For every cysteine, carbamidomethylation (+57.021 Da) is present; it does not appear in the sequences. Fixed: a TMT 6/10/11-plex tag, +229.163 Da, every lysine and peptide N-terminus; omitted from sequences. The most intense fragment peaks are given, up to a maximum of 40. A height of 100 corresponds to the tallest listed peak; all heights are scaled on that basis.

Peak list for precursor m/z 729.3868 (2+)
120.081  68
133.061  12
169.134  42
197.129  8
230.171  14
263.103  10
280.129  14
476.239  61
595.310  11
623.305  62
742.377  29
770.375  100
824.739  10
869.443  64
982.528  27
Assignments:
b4 770.375
Imm-F 120.081
b5 869.443
b3 623.305
b2 476.239
int PV-CO 169.134
a4 742.377
b6 982.528
cleaved tag 230.171
y2 280.129
y1 133.061
a3 595.310
y2-NH3 263.103
int PV 197.129
Hits:
- MDFFVLPVFN | 99%
Modifications: only the fixed ones | Formula: C69[13C]4H105N12[15N]O16S | Theoretical neutral mass: 1456.7627 Da | Precursor error: -2.5 ppm | Cleavages seen: 7 of 9 | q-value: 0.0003 | Protein: Carboxypeptidase B (cpb1, F1QJN9) | Protein positions: 209-218 | Organism: Danio rerio | Neutral mass: 1456.759 Da | Specificity: one end was not made by the enzyme

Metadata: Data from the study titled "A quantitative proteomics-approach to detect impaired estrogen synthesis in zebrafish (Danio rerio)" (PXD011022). The sample under study is from Danio rerio. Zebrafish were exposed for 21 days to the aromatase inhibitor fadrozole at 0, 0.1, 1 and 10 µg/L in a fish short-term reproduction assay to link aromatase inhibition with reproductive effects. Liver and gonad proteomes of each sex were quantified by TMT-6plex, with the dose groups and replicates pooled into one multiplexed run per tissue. Digestion: trypsin. Data were collected on Q Exactive.